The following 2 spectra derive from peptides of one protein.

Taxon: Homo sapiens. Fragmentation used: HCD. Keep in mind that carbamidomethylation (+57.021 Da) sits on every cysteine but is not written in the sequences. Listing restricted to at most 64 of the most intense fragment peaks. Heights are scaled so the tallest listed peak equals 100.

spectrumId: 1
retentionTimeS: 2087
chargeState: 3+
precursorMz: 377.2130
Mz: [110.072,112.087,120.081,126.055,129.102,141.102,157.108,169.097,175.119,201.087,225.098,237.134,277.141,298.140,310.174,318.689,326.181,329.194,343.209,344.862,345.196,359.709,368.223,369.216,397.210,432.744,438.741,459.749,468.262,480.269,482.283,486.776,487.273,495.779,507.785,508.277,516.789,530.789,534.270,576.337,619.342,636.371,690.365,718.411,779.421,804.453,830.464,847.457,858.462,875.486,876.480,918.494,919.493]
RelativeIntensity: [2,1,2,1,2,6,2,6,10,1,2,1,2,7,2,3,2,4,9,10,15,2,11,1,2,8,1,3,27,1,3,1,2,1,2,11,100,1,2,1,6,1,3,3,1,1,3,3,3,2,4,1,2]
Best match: PPAEVHRPAR
Reliability: 99%
Alternatives: nothing close
Peak labels: 516.789 y9++, 468.262 y8++, 508.277 y9-NH3++, 368.223 y6++, 175.119 y1, 344.862 y9+++, 343.209 y3, 432.744 y7++, 298.140 internal PAE, 169.097 internal PA, 619.342 y5-NH3, 141.102 internal PA-CO, 482.283 y4-NH3, 847.457 y7-NH3, 459.749 y8-NH3++, 718.411 y6-NH3, 690.365 internal PAEVHR, 318.689 y5++, 310.174 y5-NH3++, 110.072 imm. H, 397.210 internal PAEV, 507.785 y9-H2O++, 326.181 y3-NH3, 359.709 y6-NH3++, 534.270 internal PAEVH, 157.108 y1-H2O, 636.371 y5, 237.134 internal VH, 112.087 imm. R-NH3, 918.494 y8-NH3, 201.087 internal AE

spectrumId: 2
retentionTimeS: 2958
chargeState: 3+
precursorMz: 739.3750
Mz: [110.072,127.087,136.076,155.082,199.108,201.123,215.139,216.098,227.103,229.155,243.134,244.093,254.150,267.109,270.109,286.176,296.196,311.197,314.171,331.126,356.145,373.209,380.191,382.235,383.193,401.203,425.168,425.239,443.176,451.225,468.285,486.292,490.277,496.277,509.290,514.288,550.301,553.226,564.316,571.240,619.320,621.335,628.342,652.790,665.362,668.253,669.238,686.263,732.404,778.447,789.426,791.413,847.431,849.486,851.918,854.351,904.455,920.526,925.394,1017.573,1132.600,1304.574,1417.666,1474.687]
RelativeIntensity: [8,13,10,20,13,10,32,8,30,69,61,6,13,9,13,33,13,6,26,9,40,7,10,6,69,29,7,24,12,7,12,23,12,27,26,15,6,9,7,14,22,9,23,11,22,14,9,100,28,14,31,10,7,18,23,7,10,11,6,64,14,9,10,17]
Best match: LEASIPEESQDPAALHELGPL
Reliability: 99%
Alternatives: nothing close
Peak labels: 686.263 internal PEESQD, 229.155 y2, 383.193 b4-H2O, 1017.573 y10, 243.134 b2, 356.145 internal PEE, 286.176 y3, 215.139 a2, 227.103 internal PE, 401.203 b4, 496.277 b5-H2O, 509.290 y10++, 314.171 b3, 851.918 y16++, 486.292 a5, 665.362 y6, 619.320 internal PAALHE, 155.082 internal GP, 849.486 y8, 514.288 b5, 1132.600 y11, 571.240 internal PEESQ, 778.447 y7, 127.087 internal GP-CO, 199.108 internal PE-CO, 443.176 internal PEES, 490.277 internal PAALH, 920.526 y9, 380.191 internal LHE, 201.123 internal SI, 267.109 internal HE, 331.126 internal SQD, 216.098 internal SQ, 110.072 imm. H, 373.209 a4, 244.093 internal QD

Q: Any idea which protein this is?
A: Protein phosphatase Slingshot homolog 1 (SSH1, Q8WYL5).

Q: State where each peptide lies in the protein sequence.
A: PPAEVHRPAR (546-555), LEASIPEESQDPAALHELGPL (851-871).

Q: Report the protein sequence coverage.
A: 3% (31 of 1049 residues).